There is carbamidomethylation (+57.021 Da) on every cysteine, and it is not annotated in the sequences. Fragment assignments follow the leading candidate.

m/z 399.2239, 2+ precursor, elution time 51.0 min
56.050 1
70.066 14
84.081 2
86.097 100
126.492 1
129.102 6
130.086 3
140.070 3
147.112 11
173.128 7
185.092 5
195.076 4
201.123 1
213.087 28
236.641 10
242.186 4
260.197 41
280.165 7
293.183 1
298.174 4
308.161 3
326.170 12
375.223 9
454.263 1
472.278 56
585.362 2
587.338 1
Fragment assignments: 147.112 [y1], 260.197 [y2], 375.223 [y3], 472.278 [y4], 236.641 [y4++], 585.362 [y5], 293.183 [y5++], 213.087 [b2], 326.170 [b3], 129.102 [y1-H2O], 130.086 [y1-NH3], 242.186 [y2-H2O], 454.263 [y4-H2O], 195.076 [b2-H2O], 308.161 [b3-H2O], 185.092 [a2], 298.174 [a3], 70.066 [imm. P], 84.081 [imm. K-NH3], 86.097 [imm. L/I]
Candidates, best first:
  (pyro)-QTLPDIK: firm, 99%
PTMs: cyclisation to pyroglutamate on the N-terminus | Calculated mass: 796.4331 Da | Explained intensity: 94% | Backbone bonds with an ion: 5 of 6 | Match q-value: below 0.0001 | Protein match: Vacuolar protein sorting-associated protein 1 (SMACR_04485, A0A8S8ZX08) | Residues: 323-329 | Precursor neutral mass: 796.433 Da

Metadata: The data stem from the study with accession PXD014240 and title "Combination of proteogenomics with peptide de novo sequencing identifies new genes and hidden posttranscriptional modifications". The origin of the sample is Sordaria macrospora. enzyme=trypsin.